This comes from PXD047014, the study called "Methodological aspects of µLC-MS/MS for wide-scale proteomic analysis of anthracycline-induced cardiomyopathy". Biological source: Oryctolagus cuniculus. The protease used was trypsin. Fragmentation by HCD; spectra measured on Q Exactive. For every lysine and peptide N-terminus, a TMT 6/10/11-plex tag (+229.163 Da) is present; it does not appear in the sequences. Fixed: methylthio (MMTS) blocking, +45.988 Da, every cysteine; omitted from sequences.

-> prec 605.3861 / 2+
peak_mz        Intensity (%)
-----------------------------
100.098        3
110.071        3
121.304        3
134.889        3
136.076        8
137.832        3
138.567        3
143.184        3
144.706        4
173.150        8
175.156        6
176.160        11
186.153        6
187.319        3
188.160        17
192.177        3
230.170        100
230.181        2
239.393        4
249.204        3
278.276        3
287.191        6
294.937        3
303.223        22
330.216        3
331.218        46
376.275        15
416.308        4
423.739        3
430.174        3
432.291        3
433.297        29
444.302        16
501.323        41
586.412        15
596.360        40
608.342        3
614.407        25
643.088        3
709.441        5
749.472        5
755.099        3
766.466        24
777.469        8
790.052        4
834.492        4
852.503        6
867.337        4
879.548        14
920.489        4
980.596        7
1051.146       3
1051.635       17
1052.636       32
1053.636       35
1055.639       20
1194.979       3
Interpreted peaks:
ion	m/z
y1	376.275
y2	433.297
y3	596.360
y4	709.441
y5	766.466
y6	879.548
b1	331.218
b2	444.302
b3	501.323
b4	614.407
b5	777.469
b6	834.492
a1	303.223
a2	416.308
a4	586.412
a5	749.472
imm(Y)	136.076
intact tag	230.170
Call: TLGIYGK
Assignment confidence: 0.99
Alternative assignments: none
Chemical formula: C51[13C]8H98N10[15N]2O14
Mass error: +3.5 ppm
Share of listed intensity explained: 62%
Cleavages seen: 6 of 6
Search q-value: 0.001